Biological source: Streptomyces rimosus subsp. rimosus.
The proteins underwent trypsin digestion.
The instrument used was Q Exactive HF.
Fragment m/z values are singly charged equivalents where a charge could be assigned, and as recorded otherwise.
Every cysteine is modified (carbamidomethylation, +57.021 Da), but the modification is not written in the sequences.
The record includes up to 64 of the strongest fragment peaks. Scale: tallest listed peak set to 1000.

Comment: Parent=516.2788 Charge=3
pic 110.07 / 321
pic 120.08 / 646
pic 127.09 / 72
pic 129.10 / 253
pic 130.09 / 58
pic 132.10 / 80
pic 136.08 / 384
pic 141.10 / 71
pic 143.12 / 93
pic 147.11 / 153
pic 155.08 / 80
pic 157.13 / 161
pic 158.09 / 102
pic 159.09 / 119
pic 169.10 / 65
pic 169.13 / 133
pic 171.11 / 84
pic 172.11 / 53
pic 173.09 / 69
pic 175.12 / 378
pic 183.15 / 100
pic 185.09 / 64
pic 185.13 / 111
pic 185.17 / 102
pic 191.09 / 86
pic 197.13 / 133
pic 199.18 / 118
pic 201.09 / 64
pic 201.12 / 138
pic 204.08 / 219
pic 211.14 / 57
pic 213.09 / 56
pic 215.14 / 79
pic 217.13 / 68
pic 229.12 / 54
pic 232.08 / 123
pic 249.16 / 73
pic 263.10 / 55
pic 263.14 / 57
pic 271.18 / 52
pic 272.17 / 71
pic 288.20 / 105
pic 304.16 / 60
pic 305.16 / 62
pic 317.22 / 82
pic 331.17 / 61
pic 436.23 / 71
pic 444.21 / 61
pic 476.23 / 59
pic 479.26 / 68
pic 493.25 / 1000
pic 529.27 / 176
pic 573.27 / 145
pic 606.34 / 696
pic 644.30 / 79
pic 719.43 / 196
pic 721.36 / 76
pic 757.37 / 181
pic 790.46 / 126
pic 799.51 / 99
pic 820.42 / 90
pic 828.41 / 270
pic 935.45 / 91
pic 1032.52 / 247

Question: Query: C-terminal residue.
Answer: Arginine (R).

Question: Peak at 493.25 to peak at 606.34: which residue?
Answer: That is a gap of 113.09, so it matches leucine or isoleucine (L/I) (residue mass 113.08).

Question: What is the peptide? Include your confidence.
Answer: AEKDEIAALIGNFR (0.99)

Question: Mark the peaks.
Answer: y4 at 493.25, y5 at 606.34, imm(F) at 120.08, y1 at 175.12, b8 at 828.41, y6 at 719.43, b7 at 757.37, IA-CO internal at 157.13, y7 at 790.46, IA internal at 185.13, y1-NH3 at 158.09, IG-CO internal at 143.12, IG internal at 171.11, y3 at 436.23, a2 at 173.09, b2 at 201.09, y2-NH3 at 305.16, b4 at 444.21, y4-NH3 at 476.23

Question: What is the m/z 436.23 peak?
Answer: The annotation at m/z 436.23 is y3, which stands for the last 3 residues (NFR), charge 1+.

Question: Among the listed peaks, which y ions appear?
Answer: y1, y3, y4, y5, y6 and y7.

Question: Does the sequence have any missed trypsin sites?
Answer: 1 left uncut: after K3.

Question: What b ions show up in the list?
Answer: b2, b4, b7 and b8.